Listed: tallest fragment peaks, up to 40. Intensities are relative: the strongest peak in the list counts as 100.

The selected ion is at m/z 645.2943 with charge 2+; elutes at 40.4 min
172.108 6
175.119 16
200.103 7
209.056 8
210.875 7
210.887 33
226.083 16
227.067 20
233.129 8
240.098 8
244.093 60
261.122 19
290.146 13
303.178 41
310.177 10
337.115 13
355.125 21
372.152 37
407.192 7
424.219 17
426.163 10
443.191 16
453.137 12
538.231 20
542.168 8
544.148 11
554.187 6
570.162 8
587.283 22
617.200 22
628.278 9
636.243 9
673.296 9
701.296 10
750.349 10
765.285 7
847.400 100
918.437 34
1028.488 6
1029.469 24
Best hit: DQQAPYYNYK [0.99]
Mods: none
Calculated monoisotopic mass: 1288.5724 Da
Backbone bonds with an ion: 7 of 9
From protein: Di-N-acetylchitobiase (Ctbs, Q8R242)
Protein positions: 294-303
Order not shown by the fragments: D1-Q2, Y9-K10
Assignments:
  310.177 y2
  424.219 y3
  587.283 y4
  750.349 y5
  847.400 y6
  918.437 y7
  244.093 b2
  372.152 b3
  443.191 b4
  407.192 y3-NH3
  1029.469 y8-NH3
  226.083 b2-H2O
  227.067 b2-NH3
  355.125 b3-NH3
  426.163 b4-NH3
  172.108 internal QA-CO
  200.103 internal QA
  233.129 internal PY-CO
  261.122 internal PY
  538.231 internal PYYN
  701.296 internal PYYNY

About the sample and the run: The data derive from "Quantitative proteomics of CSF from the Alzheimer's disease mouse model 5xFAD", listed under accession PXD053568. Source species: Mus musculus. Sample conditions: material: cerebrospinal fluid. The protease here was trypsin. Setup: Q Exactive HF, HCD.